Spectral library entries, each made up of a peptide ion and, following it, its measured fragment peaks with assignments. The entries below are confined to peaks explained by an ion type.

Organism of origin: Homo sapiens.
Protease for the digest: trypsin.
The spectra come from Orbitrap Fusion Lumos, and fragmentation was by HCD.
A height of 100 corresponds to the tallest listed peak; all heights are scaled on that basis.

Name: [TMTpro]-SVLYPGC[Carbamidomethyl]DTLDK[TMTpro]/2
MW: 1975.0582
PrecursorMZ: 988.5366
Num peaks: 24
305.214 11 cleaved tag
392.246 26 b(1)
430.138 4 internal PGC[Carbamidomethyl]D
451.320 42 y(1)
463.321 7 a(2)
473.305 4 b(2)-H2O
491.315 33 b(2)
566.347 16 y(2)
576.406 4 a(3)
604.399 72 b(3)
605.308 6 y(8)²⁺
679.432 6 y(3)
739.467 20 a(4)
767.462 64 b(4)
780.479 15 y(4)
895.504 5 y(5)
979.535 5 precursor-H2O²⁺
1112.558 9 y(7)
1191.599 6 y(8)-H2O
1196.592 7 b(8)
1209.610 100 y(8)
1372.674 22 y(9)
1485.754 7 y(10)
1525.750 9 b(11)
Match confidence: very high